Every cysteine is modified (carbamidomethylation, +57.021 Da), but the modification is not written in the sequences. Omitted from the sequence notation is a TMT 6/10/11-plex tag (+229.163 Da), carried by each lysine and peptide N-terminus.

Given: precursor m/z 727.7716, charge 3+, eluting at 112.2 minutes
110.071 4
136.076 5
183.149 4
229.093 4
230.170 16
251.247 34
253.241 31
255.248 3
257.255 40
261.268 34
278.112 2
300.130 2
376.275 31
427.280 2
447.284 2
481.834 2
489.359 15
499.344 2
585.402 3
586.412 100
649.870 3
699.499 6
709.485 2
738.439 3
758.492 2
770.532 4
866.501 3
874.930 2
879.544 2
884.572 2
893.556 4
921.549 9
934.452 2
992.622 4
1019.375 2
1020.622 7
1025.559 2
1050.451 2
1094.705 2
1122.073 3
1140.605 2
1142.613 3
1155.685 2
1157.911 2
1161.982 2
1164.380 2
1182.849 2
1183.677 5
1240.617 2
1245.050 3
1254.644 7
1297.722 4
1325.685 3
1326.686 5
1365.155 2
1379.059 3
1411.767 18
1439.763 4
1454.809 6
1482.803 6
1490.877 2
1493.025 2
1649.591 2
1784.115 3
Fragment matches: imm(Y) 136.076, int(NN) 229.093, cleaved tag 230.170, int(NY) 278.112, int(NNA) 300.130, y1 376.275, y2 489.359, y3 586.412, y4 699.499, b3 758.492, y5 770.532, y6 884.572, a4 893.556, b4 921.549, a5 992.622, b5 1020.622, a6 1155.685, b6 1183.677, b7 1297.722, b8 1411.767, a9 1454.809, b9 1482.803
Rank 1: GKNYVYNNAIPIK
Confidence: confident, 99%
Cleavages seen: 10 of 12 | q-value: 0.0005 | Species: Mytilus galloprovincialis | Residues the ladder does not order: G1-N3

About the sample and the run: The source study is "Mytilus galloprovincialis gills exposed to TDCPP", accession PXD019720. Species: Mytilus galloprovincialis. The sample: run type: fraction series; material: gills; mixed conditions: control, solvent control (acetone) and TDCPP 10 µg/L at 7 and 28 days; extract: high pH reversed-phase peptide fraction; fraction: fraction 8. Peptides were produced with trypsin as the protease. Mass spectrometer used: LTQ Orbitrap Elite.